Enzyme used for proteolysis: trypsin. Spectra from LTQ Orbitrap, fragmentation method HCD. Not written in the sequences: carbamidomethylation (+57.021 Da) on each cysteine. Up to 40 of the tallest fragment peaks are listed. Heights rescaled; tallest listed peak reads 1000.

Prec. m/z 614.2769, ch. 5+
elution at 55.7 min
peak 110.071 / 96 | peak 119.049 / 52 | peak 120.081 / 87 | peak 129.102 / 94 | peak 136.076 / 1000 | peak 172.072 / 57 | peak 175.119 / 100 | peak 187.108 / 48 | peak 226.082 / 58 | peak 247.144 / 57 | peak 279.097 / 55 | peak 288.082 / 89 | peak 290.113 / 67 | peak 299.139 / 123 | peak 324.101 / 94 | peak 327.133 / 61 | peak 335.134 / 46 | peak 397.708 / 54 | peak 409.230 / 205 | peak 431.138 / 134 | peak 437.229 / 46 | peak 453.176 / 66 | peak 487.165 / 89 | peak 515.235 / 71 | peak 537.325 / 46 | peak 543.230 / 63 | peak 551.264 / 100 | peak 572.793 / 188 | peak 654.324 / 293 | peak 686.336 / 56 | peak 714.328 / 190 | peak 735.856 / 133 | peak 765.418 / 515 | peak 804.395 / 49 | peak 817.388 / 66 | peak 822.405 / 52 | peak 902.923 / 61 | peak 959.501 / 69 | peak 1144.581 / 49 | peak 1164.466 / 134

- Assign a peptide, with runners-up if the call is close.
  KVCYYYDGDVGNYYYGQGHPMKPHR
Confidence: 99%

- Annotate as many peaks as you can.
  m/z 175.119: y1 +R
m/z 409.230: y3 +PH
m/z 537.325: y4 +K
m/z 765.418: y6 +PM
m/z 959.501: y8 +GH
m/z 1144.581: y10 +GQ
m/z 572.793: y10^2
m/z 654.324: y11^2 +Y
m/z 735.856: y12^2 +Y
m/z 817.388: y13^2 +Y
m/z 902.923: y15^2 +GN
m/z 551.264: b4
m/z 714.328: b5 +Y
m/z 1164.466: b9
m/z 686.336: a5
m/z 172.072: internal GN
m/z 279.097: internal YD
m/z 288.082: internal DGD
m/z 299.139: internal YY-CO
m/z 324.101: internal CY
m/z 327.133: internal YY
m/z 335.134: internal GNY
m/z 487.165: internal CYY
m/z 110.071: H immonium
m/z 136.076: Y immonium

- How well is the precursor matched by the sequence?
  Taking 614.2781 as the calculated m/z, the error equals -2.0 ppm.

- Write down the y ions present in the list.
  y1, y3, y4, y6, y8, y10, y11, y12, y13 and y15.

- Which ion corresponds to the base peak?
  At m/z 136.076: Y immonium, corresponding to the immonium ion of tyrosine.